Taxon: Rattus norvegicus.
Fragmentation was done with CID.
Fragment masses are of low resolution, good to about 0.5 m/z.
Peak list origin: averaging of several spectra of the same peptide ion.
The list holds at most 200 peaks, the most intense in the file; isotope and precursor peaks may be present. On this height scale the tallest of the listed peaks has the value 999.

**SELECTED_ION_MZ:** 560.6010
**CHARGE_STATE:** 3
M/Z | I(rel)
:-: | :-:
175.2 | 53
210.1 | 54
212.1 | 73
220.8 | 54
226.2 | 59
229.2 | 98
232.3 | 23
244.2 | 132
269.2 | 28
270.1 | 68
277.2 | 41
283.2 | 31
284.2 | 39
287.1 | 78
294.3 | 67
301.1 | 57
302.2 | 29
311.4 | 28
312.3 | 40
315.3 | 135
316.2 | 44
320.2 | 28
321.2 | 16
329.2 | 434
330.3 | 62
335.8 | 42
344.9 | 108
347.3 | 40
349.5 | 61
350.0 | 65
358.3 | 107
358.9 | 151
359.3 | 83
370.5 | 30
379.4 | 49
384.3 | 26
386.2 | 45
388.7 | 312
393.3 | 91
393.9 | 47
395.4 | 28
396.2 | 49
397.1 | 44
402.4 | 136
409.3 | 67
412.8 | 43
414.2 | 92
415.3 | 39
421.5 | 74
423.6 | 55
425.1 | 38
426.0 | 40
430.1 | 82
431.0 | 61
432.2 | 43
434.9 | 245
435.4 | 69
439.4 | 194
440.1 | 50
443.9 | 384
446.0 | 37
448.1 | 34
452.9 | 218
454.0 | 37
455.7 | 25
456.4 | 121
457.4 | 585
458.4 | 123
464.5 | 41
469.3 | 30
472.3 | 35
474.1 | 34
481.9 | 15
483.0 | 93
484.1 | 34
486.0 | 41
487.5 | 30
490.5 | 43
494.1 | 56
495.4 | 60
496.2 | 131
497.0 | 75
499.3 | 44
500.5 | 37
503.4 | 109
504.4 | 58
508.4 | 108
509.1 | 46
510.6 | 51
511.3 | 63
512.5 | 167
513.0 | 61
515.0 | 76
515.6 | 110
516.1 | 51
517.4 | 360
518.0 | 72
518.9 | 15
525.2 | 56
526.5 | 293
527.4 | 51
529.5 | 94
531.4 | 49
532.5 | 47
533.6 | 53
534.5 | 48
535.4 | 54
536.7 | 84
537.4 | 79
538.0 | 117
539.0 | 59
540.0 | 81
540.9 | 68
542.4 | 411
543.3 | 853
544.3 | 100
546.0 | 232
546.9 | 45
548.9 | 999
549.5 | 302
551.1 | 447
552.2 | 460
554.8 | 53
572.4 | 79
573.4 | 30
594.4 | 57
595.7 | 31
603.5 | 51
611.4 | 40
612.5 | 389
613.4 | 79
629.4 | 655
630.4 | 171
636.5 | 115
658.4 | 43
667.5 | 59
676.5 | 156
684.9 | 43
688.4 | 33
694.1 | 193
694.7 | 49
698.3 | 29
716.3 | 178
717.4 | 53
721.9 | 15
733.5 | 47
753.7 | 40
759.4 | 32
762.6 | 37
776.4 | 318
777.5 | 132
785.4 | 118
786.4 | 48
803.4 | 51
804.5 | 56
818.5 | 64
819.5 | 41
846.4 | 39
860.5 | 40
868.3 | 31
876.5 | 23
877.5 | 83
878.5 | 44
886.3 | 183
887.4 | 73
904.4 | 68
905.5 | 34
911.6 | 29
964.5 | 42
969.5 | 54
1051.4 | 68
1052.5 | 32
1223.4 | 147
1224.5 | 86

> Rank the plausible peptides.
HRDGSYSTFGDKPGR
Certainty: confident
Also possible: none

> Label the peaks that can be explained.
{"175.2": "y1", "329.2": "y3", "457.4": "y4", "229.2": "y4^2+", "572.4": "y5", "629.4": "y6", "315.3": "y6^2+", "776.4": "y7", "388.7": "y7^2+", "877.5": "y8", "439.4": "y8^2+", "964.5": "y9", "483.0": "y9^2+", "636.5": "y12^2+", "694.1": "y13^2+", "716.3": "b6", "358.9": "b6^2+", "803.4": "b7", "402.4": "b7^2+", "904.4": "b8", "452.9": "b8^2+", "1051.4": "b9", "526.5": "b9^2+", "1223.4": "b11", "612.5": "b11^2+", "676.5": "b12^2+", "393.3": "b7-18^2+", "443.9": "b8-18^2+", "517.4": "b9-18^2+", "458.4": "y4 iso1", "573.4": "y5 iso1", "630.4": "y6 iso1", "717.4": "b6 iso1", "777.5": "y7 iso1", "878.5": "y8 iso1", "905.5": "b8 iso1", "1052.5": "b9 iso1", "1224.5": "b11 iso1"}

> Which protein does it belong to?
Alpha-2-macroglobulin (A2m, P06238), residues 1018 to 1032.